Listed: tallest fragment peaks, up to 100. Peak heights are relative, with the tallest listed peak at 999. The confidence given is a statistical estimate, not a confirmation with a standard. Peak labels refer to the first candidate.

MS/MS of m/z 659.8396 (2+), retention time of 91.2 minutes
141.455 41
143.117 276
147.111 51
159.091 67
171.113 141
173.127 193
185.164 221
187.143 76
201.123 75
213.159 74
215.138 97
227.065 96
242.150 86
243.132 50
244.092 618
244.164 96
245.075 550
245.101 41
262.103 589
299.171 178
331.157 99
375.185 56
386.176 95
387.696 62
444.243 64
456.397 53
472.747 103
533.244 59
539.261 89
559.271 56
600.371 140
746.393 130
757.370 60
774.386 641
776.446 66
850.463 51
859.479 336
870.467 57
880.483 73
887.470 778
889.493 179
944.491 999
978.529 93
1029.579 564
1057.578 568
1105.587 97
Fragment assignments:
* 143.117 = internal IG-CO
* 171.113 = internal IG
* 242.150 = internal QL
* 244.092 = y2-H2O
* 245.075 = y2-NH3
* 262.103 = y2
* 299.171 = internal GIQ
* 331.157 = b5 2+
* 375.185 = y3
* 386.176 = b3
* 387.696 = b6 2+
* 444.243 = b7 2+
* 472.747 = b8 2+
* 533.244 = b4
* 746.393 = a6
* 774.386 = b6
* 859.479 = a7
* 887.470 = b7
* 944.491 = b8
* 1029.579 = a9
* 1057.578 = b9
Possible identities:
#1 RNDFQLIGIQD, 0.99
Chemical formula: C57H91N17O19 | Calculated monoisotopic mass: 1317.6677 Da | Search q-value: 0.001 | Protein: Eukaryotic translation initiation factor 5A (Eif5a, A0A8C2MWQ9) | Position in protein: 86-96 | Organism: Cricetulus griseus | Cleavage: one end was not made by the enzyme | Residues whose order the peaks leave open: R1-D3, Q10-D11

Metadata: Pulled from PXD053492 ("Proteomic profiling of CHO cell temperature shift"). Origin (species): Cricetulus griseus. The sample: strain: CHO-K1 (monoclonal antibody producing); material: cells; medium: SFM-II; treatment: temperature shift to 31 °C. Peptides were generated by digestion with trypsin. MS/MS on Orbitrap Eclipse, fragmentation by HCD.